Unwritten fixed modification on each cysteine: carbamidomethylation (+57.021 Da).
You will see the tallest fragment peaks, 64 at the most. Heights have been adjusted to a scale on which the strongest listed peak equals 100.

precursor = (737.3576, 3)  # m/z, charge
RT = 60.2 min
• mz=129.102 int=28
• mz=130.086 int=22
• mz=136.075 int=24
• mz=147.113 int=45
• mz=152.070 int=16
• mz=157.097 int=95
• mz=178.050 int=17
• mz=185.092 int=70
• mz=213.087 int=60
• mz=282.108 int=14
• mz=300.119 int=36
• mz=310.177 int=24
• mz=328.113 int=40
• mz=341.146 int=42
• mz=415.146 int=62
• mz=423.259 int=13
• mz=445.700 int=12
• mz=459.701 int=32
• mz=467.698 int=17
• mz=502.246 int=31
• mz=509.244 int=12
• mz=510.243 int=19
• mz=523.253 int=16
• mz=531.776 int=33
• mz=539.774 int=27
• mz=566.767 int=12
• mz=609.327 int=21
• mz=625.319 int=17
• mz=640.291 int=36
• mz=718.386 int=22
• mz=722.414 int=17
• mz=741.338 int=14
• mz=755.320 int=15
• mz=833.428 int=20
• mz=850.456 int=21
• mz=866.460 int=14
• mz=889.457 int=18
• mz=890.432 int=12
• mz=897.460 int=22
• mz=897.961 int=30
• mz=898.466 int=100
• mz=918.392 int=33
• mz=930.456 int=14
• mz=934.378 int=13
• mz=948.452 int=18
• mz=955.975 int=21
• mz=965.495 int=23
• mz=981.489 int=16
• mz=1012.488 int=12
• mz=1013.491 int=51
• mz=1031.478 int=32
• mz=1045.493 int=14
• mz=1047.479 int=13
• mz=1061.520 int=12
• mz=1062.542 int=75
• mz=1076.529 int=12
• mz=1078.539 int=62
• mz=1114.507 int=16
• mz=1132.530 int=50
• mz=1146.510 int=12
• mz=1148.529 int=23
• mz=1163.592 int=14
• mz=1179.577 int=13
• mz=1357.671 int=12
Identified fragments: {"129.102": "y1-18", "130.086": "y1-17", "136.075": "Y immonium", "147.113": "y1", "157.097": "a2", "185.092": "b2", "213.087": "int PD", "282.108": "b3-18", "300.119": "b3", "310.177": "y2", "328.113": "int PDD", "415.146": "b4", "423.259": "y3", "459.701": "b8^2+", "539.774": "y9^2+", "566.767": "b10^2+", "609.327": "y5", "718.386": "int PSRYIT", "722.414": "y6", "889.457": "y15-18^2+", "898.466": "y15^2+", "918.392": "b8", "955.975": "y16^2+", "965.495": "y8", "1013.491": "y17^2+", "1031.478": "b9", "1061.520": "y9-17", "1078.539": "y9", "1114.507": "b10-18", "1132.530": "b10", "1179.577": "y10"}
Candidates, best first: {"SPDDPSRYITP(ox)DQLADLYK": "70%"}
Neutral mass: 2209.051 Da

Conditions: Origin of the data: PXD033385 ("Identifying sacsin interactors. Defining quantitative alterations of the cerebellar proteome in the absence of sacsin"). The study's record names Homo sapiens and Mus musculus. Digestion was done with trypsin. Fragmentation type: HCD.